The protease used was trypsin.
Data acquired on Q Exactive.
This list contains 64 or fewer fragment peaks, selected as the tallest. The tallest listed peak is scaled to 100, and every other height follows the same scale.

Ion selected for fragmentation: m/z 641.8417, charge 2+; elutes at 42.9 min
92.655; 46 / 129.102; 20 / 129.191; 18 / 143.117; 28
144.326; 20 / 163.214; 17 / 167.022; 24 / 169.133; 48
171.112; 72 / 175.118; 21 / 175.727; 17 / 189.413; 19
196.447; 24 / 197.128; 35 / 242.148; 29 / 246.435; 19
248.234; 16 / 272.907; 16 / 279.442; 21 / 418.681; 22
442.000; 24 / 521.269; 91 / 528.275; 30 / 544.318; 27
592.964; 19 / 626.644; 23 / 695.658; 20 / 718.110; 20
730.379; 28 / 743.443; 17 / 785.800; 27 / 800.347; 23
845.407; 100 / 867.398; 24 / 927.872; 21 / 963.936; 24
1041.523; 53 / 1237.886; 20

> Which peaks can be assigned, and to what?
143.117 = a2, 169.133 = internal PV-CO, 171.112 = b2, 175.118 = y1, 197.128 = internal PV, 242.148 = b3, 521.269 = y9^2, 544.318 = y4, 730.379 = y6, 845.407 = y7, 1041.523 = y9

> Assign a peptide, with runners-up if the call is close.
VAAPVDADQLQR, secure, 99%

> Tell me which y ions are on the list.
y1, y4, y6, y7 and y9.

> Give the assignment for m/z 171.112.
It is b2 at m/z 171.112: the first 2 residues (VA), charge 1+.

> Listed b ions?
b2 and b3.

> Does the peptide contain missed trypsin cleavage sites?
None.